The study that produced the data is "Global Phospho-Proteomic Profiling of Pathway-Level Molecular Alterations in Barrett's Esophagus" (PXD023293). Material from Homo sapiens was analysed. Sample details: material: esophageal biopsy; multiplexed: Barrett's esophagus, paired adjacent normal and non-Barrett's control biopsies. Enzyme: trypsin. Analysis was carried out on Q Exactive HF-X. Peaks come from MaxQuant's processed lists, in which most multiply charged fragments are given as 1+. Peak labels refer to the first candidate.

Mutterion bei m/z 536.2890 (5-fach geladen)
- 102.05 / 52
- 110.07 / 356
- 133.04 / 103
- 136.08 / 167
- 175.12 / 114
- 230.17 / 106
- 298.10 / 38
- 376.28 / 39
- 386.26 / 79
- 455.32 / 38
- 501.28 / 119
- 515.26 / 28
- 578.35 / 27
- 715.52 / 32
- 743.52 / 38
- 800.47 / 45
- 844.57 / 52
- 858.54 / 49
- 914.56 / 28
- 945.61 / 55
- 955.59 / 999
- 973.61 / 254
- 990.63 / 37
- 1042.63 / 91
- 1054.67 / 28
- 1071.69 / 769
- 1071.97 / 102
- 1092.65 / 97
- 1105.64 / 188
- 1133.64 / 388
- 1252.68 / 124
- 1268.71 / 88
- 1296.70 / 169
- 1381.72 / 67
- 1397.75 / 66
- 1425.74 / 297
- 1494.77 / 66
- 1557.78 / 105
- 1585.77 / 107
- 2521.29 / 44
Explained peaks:
- 175.12: y1 +R
- 501.28: y4 +PTQ
- 858.54: y5 +K[+229.1629]
- 955.59: y6 +P
- 1092.65: y7 +H
- 1252.68: y8 +C[+57.0215]
- 1381.72: y9 +E
- 743.52: b3 +[+229.1629]-K[+229.1629]GV
- 844.57: b4 +T
- 973.61: b5 +E
- 1133.64: b6 +C[+57.0215]
- 1296.70: b7 +Y
- 1425.74: b8 +E
- 1585.77: b9 +C[+57.0215]
- 715.52: a3
- 945.61: a5
- 1105.64: a6
- 1268.71: a7
- 1397.75: a8
- 1557.78: a9
- 298.10: internal C[+57.0215]H
- 455.32: internal PK[+229.1629]
- 102.05: Imm-E
- 110.07: Imm-H
- 133.04: Imm-C(cam)
- 136.08: Imm-Y
- 230.17: tag ion
Interpretation: [+229.1629]-K[+229.1629]GVTEC[+57.0215]YEC[+57.0215]HPK[+229.1629]PTQR
ID confidence: 99%
Precursor mass error: +0.1 ppm
Share of listed intensity explained: 76%
Bonds covered: 11 of 15
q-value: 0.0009
Organism: Homo sapiens
Residues whose order the peaks leave open: K1-V3, P13-Q15